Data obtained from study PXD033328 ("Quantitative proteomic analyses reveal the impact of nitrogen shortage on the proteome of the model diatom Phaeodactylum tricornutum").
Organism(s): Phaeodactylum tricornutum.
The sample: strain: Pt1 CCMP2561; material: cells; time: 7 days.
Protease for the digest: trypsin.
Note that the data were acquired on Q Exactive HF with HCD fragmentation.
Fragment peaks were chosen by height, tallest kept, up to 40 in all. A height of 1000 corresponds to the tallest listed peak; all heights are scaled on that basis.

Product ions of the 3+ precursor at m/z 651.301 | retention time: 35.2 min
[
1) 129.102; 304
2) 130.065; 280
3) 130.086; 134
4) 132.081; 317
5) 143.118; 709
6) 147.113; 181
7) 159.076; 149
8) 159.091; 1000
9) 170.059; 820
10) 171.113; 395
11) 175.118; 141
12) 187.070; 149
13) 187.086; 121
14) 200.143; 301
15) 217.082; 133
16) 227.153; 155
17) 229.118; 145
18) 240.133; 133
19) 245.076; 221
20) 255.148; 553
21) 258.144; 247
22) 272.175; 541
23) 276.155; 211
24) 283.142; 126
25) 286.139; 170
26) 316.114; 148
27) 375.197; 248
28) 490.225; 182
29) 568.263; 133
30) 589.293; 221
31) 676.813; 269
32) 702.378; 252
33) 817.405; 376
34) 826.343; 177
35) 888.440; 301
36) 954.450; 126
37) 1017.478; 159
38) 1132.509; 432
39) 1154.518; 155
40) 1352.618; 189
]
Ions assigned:
y(1) 147.113
y(2) 276.155
y(4) 568.263
y(6) 826.343
y(9) 1154.518
y(11) 1352.618
y(11)++ 676.813
y(1)-H2O 129.102
y(1)-NH3 130.086
y(2)-H2O 258.144
a(2) 272.175
int(ANP) 283.142
immonium W 159.091
Best candidate: WLDANPTAEKEEYEEK (0.90)
Modifications: none; Protein's organism: Phaeodactylum tricornutum
Probably mixed in: AVDEADLVDAER, charge 2, m/z 651.81; its peaks: b(2) 171.113, y(1) 175.118, b(3) 286.139, y(3) 375.197, y(4) 490.225, y(5) 589.293, y(6) 702.378, y(7) 817.405, y(8) 888.440, y(9) 1017.478, y(10) 1132.509